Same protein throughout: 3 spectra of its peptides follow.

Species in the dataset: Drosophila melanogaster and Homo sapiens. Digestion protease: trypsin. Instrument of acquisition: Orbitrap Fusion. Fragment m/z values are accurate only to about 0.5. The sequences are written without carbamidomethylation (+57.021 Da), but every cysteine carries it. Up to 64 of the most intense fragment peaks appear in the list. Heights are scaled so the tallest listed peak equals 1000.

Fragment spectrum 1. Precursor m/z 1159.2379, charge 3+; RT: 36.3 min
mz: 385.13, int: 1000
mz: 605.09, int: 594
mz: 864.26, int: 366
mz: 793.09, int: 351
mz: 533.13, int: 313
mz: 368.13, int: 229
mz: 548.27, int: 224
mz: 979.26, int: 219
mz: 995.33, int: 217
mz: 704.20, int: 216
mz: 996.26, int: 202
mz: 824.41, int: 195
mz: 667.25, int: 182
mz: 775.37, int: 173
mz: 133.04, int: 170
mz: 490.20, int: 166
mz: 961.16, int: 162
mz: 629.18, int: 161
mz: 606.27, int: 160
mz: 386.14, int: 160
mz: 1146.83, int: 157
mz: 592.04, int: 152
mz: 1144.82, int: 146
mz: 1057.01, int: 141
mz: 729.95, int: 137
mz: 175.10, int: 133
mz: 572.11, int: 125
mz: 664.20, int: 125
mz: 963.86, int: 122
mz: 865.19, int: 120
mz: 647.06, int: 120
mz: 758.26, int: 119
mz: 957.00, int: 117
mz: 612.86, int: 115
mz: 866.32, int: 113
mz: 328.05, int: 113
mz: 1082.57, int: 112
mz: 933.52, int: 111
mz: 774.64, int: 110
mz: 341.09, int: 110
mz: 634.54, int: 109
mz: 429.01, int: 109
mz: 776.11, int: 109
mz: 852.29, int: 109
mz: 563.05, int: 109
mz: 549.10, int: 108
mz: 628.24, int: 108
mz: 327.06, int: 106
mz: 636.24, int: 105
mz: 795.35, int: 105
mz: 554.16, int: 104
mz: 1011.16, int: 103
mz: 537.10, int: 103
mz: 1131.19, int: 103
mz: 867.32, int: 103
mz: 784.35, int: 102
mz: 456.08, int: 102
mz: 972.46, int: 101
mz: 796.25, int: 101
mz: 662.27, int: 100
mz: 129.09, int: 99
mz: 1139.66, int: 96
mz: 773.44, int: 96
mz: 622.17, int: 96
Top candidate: KVLNVLQSTVMAFDTVNEDNVYMCVGYPLR
How sure: 99%
Annotated peaks:
- 175.10: y1+
- 385.13: y3+
- 548.27: y4+
- 605.09: y5+
- 704.20: y6+
- 864.26: y7+
- 995.33: y8+
- 629.18: y10++
- 341.09: b3+
- 554.16: b5+
- 667.25: b6+
- 795.35: b7+
- 1082.57: b10+
- 824.41: b15++
- 386.14: y3+ 13C
- 549.10: y4+ 13C
- 606.27: y5+ 13C
- 865.19: y7+ 13C

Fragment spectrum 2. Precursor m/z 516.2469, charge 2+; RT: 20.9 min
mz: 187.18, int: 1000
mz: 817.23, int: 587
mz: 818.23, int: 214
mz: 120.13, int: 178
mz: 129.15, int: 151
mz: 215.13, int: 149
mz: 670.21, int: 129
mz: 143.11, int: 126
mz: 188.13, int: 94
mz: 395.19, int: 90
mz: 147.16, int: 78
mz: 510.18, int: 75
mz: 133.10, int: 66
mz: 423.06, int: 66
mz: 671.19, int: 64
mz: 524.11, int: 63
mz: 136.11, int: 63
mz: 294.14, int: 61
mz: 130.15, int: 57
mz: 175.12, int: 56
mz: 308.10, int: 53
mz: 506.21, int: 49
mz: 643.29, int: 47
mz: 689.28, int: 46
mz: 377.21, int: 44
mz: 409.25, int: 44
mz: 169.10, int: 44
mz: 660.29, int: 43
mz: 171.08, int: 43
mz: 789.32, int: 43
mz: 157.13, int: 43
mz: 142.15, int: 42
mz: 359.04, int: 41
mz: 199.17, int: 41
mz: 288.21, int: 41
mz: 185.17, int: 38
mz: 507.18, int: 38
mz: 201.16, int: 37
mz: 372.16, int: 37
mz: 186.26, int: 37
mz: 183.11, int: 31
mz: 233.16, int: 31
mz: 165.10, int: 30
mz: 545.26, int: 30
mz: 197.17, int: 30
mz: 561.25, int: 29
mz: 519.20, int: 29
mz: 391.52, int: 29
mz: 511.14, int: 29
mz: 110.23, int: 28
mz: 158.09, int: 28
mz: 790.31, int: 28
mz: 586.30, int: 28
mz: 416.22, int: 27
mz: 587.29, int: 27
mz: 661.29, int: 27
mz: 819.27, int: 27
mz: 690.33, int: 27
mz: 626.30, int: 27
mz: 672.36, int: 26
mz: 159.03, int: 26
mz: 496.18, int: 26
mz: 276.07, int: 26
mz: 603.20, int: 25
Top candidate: TIFCDTFK
How sure: 99%
Annotated peaks:
- 147.16: y1+
- 294.14: y2+
- 395.19: y3+
- 510.18: y4+
- 670.21: y5+
- 817.23: y6+
- 215.13: b2+
- 129.15: y1-H2O+
- 377.21: y3-H2O+
- 197.17: b2-H2O+
- 187.18: a2+
- 120.13: Imm-F
- 511.14: y4+ 13C
- 671.19: y5+ 13C
- 818.23: y6+ 13C

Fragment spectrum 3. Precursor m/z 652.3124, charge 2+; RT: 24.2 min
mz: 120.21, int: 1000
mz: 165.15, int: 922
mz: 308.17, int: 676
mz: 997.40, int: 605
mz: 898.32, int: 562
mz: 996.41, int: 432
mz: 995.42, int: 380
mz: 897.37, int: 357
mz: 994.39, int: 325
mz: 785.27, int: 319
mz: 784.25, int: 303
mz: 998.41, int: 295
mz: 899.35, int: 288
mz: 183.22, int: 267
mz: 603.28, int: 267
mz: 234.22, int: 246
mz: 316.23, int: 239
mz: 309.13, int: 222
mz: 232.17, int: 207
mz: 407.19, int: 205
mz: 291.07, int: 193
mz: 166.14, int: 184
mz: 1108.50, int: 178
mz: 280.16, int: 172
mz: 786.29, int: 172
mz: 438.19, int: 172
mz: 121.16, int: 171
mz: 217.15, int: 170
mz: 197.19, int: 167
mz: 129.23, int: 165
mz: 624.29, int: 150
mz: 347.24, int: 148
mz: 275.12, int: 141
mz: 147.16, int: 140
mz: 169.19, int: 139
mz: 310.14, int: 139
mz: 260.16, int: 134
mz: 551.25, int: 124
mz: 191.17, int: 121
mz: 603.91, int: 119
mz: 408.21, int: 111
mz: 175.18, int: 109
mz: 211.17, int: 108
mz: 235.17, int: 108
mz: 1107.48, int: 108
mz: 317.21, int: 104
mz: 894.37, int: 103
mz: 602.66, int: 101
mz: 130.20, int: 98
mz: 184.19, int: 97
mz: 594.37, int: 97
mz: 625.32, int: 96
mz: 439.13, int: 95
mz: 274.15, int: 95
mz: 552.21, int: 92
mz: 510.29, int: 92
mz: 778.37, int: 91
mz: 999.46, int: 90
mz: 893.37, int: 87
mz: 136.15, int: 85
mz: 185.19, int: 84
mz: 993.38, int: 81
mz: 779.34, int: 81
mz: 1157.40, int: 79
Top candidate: FCVICNYLSK
How sure: 99%
Annotated peaks:
- 147.16: y1+
- 234.22: y2+
- 347.24: y3+
- 510.29: y4+
- 624.29: y5+
- 784.25: y6+
- 897.37: y7+
- 996.41: y8+
- 308.17: b2+
- 407.19: b3+
- 1157.40: b9+
- 217.15: y2-NH3+
- 280.16: a2+
- 136.15: Imm-Y

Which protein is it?
Activator 1 subunit 5 (RfC3, Q9VKW3, Drosophila melanogaster).

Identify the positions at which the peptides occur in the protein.
TIFCDTFK (104-111), FCVICNYLSK (142-151), KVLNVLQSTVMAFDTVNEDNVYMCVGYPLR (206-235).

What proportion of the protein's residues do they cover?
Of 332 residues, they cover 48 (14%).